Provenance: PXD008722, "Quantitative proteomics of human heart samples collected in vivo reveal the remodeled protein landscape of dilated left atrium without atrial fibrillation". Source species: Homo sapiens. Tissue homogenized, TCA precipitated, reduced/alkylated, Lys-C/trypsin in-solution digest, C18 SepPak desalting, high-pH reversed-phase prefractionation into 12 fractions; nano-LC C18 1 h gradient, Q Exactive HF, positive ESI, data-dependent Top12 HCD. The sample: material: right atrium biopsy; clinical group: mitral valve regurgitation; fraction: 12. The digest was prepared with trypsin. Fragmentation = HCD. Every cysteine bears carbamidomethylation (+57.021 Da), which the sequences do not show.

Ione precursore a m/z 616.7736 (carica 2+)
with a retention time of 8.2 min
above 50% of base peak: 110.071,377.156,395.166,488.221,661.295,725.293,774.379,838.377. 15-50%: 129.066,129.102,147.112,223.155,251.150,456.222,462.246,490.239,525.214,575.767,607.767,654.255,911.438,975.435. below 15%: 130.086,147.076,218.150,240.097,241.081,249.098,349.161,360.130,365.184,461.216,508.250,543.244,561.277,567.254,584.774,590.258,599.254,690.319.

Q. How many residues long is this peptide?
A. Length: 10 residues.

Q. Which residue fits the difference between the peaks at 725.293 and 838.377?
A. Subtraction gives 113.084, which matches the residue mass of leucine or isoleucine (L/I) (113.084).

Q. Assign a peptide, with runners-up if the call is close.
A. EQHIAECM[Oxidation]AK
Chance of being right: 0.99

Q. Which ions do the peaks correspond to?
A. 147.112 = y1, 218.150 = y2, 365.184 = y3, 525.214 = y4, 654.255 = y5, 725.293 = y6, 838.377 = y7, 975.435 = y8, 488.221 = y8^2, 395.166 = b3, 508.250 = b4, 129.102 = y1-18, 130.086 = y1-17, 461.216 = y4-64, 590.258 = y5-64, 661.295 = y6-64, 774.379 = y7-64, 911.438 = y8-64, 456.222 = y8-64^2, 543.244 = y9-18^2, 240.097 = b2-18, 241.081 = b2-17, 377.156 = b3-18, 490.239 = b4-18, 561.277 = b5-18, 690.319 = b6-18, 584.774 = precursor-64^2, 607.767 = precursor-18^2, 223.155 = HI-28 internal, 251.150 = HI internal, 110.071 = H immonium

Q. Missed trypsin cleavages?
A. There are none.

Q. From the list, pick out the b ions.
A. b3 and b4.

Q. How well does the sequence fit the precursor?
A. The calculated m/z is 616.7735, so the error is +0.1 ppm.

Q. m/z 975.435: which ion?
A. m/z 975.435 is labelled y8, which refers to the last 8 residues (HIAECMAK), charge 1+.